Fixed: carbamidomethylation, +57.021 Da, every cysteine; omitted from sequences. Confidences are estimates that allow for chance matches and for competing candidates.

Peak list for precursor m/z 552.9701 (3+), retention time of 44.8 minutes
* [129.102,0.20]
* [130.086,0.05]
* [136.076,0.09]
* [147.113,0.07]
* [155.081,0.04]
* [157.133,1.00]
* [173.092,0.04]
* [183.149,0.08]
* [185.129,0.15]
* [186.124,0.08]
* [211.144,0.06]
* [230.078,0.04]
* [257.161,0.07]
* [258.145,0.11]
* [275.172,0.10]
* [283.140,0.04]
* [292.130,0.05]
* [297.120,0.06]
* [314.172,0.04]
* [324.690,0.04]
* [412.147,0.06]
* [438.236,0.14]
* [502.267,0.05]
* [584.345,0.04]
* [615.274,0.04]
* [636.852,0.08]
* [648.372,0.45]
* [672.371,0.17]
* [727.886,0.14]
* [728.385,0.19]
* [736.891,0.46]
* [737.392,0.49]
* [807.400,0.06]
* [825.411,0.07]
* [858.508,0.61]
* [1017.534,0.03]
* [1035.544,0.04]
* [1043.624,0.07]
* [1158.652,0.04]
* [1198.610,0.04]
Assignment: AIEANDGKPLPLYQK (firm, 99%)
Mods: none
Formula: C75H121N19O23
Theoretical neutral mass: 1655.8883 Da
Precursor mass error: +0.1 ppm
Explained intensity: 91%
Cleavages seen: 10 of 14
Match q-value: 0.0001
Organism: Pisum sativum
Neutral mass: 1655.888 Da
Identified fragments:
129.102: y1-H2O
130.086: y1-NH3
136.076: imm(Y)
147.113: y1
157.133: a2
183.149: PL-CO internal
185.129: b2
186.124: GK internal
211.144: PL internal
230.078: ND internal
257.161: y2-H2O
258.145: y2-NH3
275.172: y2
292.130: YQ internal
314.172: b3
324.690: y5^2
438.236: y3
502.267: PLYQ internal
584.345: PLPLY internal
636.852: y11^2
648.372: y5
672.371: y12^2
727.886: y13-H2O^2
728.385: y13-NH3^2
736.891: y13^2
737.392: y13^2 iso1
858.508: y7
1043.624: y9
1158.652: y10

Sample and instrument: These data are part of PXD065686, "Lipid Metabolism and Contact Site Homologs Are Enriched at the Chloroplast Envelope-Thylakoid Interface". The sample under study is from Lathyrus oleraceus. Experimental condition: material: chloroplast membrane fraction; extract: sucrose gradient membrane fraction, in-gel tryptic digest. Proteolytic enzyme: trypsin. Spectrometer: Orbitrap Eclipse.